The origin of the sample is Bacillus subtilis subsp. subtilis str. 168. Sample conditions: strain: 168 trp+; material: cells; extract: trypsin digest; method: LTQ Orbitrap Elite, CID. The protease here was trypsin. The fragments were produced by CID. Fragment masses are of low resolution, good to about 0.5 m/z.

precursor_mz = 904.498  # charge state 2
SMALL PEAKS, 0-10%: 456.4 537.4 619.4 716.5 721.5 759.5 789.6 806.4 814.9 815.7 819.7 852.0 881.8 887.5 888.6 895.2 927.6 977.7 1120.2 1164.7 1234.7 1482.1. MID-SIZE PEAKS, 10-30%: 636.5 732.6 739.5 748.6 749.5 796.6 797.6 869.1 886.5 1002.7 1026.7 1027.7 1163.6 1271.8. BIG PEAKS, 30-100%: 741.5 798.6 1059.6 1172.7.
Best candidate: VLNPIVIGNENE[+57.0215]IQAK
Chance of being right: 60%
Could also be: VLNPIVIGNE[+57.0215]NEIQAK (prob. 5%)
The fragments leave the site open.
Measured neutral mass: 1806.981 Da
Peaks accounted for for the leading candidate: 537.4 b5; 619.4 b6-NH3; 636.5 b6; 732.6 b7-NH3; 741.5 y13²⁺ or y6-H2O; 749.5 b7; 759.5 y6; 789.6 b8-NH3; 798.6 y14²⁺; 888.6 y7; 1002.7 y8; 1059.6 y9; 1163.6 b11; 1164.7 b11 isotope; 1172.7 y10; 1271.8 y11; 1482.1 y13